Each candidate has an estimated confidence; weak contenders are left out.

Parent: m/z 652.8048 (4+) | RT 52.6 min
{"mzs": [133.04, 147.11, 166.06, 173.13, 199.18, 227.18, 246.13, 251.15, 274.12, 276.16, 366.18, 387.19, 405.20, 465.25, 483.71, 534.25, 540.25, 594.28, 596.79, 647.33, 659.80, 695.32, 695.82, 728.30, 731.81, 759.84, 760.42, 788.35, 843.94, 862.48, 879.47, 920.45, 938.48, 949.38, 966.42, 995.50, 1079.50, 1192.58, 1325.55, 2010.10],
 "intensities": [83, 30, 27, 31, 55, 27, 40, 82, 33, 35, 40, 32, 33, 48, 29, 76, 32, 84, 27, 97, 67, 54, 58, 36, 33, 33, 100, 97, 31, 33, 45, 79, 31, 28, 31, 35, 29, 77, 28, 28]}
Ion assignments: 147.11 is y1 +K, 276.16 is y2 +E, 405.20 is y3 +E, 534.25 is y4 +E, 647.33 is y5 +I, 760.42 is y6 +I, 920.45 is y7 +C[+57.0215], 251.15 is b2 +LH, 366.18 is b3 +D, 465.25 is b4 +V, 594.28 is b11(2+), 659.80 is b12(2+) +M, 695.32 is b13(2+) +A, 759.84 is b14(2+) +E, 788.35 is b15(2+) +G, 387.19 is y3-H2O, 199.18 is internal-II-CO, 227.18 is internal-II, 246.13 is internal-LC[+57.0215]-CO, 274.12 is internal-LC[+57.0215], 133.04 is imm C(cam), 695.82 is b13(2+) M+1
Proposed peptide: LHDVAGDLHDNMAEGLC[+57.0215]IIEEEK (99%)
Formula: C109H174N30O40S2
Mass error: -1.7 ppm
Backbone bonds with an ion: 15 of 22
From protein: Ankyrin-1-like isoform X1 (LOC113497879, A0A7E5VYS0)
Taxon: Trichoplusia ni
Order not shown by the fragments: L1-H2, A5-N11

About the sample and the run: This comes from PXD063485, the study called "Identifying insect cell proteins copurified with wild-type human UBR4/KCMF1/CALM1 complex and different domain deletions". The specimen is from Trichoplusia ni. Proteolytic enzyme: trypsin. The spectra come from Orbitrap Exploris 480, and fragmentation was by HCD.